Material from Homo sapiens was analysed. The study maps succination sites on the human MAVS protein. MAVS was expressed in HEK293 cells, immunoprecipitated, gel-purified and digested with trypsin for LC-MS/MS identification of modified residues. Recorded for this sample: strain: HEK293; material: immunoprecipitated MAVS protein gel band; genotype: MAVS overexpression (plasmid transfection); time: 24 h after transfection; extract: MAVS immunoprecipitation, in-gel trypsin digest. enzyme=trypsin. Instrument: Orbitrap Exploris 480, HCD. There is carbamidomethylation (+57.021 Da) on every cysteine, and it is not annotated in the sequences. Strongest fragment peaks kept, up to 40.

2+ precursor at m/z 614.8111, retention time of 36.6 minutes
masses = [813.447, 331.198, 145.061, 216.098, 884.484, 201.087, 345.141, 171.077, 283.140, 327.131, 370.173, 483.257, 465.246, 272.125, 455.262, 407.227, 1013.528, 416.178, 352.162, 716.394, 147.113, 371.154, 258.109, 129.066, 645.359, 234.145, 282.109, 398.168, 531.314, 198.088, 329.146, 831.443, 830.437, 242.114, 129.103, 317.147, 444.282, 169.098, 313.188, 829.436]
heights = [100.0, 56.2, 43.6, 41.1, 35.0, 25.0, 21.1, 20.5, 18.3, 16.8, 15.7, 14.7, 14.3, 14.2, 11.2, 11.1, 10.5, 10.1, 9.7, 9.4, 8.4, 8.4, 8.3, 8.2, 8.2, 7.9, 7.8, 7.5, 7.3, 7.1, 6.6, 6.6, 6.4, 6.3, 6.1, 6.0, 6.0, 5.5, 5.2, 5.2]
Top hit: SGAEAPANSLPSK
Match confidence: 0.99
Could also be: -
PTMs: none | Theoretical neutral mass: 1227.6095 Da | Intensity explained: 85% | Bonds covered: 11 of 12 | Protein match: Mitochondrial antiviral-signaling protein (MAVS, Q7Z434) | Precursor neutral mass: 1227.608 Da | Order not fixed by the main ion series: S1-G2
Peak identities:
* 813.45 = y8
* 331.20 = y3
* 145.06 = b2
* 216.10 = b3
* 884.48 = y9
* 201.09 = AE internal
* 345.14 = b4
* 283.14 = PAN internal
* 327.13 = b4-H2O
* 370.17 = PANS internal
* 483.26 = PANSL internal
* 272.13 = AEA internal
* 407.23 = y8++
* 1013.53 = y10
* 416.18 = b5
* 716.39 = y7
* 147.11 = y1
* 258.11 = GAE internal
* 129.07 = GA internal
* 645.36 = y6
* 234.15 = y2
* 398.17 = b5-H2O
* 531.31 = y5
* 198.09 = b3-H2O
* 329.15 = GAEA internal
* 129.10 = y1-H2O
* 317.15 = a4
* 444.28 = y4
* 169.10 = AP internal
* 313.19 = y3-H2O